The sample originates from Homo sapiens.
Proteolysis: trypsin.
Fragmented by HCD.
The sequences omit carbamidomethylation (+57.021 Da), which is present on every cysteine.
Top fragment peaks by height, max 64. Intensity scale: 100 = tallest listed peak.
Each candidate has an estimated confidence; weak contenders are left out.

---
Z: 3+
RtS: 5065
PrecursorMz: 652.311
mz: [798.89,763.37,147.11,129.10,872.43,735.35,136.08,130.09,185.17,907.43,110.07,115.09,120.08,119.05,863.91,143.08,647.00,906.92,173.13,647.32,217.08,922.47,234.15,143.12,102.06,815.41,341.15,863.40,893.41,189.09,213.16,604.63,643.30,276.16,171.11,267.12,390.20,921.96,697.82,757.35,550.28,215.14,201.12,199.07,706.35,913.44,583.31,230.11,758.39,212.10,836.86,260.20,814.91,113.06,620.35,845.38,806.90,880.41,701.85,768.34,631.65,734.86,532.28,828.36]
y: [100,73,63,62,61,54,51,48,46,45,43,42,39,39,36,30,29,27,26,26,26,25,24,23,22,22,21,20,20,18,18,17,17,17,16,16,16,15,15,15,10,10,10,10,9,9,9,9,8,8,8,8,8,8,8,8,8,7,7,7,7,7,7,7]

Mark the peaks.
imm. E: 102.06
a2: 115.09
y1-H2O: 129.10
y1-NH3: 130.09
imm. Y: 136.08
b2: 143.08
y1: 147.11
b3-H2O: 212.10
b3: 230.11
y2: 276.16
b4-H2O: 341.15
y3: 390.20
y11²⁺: 706.35
y12²⁺: 734.86
y13²⁺: 763.37
y14²⁺: 798.89
y15²⁺: 863.40
y15²⁺ M+1: 863.91
y16²⁺: 906.92
y16²⁺ M+1: 907.43

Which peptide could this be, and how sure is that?
AASEAGGPARLEYYENEK, probability 99%

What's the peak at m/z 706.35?
The ion y11²⁺ gives the peak at m/z 706.35; it corresponds to the last 11 residues (PARLEYYENEK), charge 2+.

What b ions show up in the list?
b2 and b3.

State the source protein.
Insulin receptor substrate 1 (IRS1, P35568), residues 34 to 51.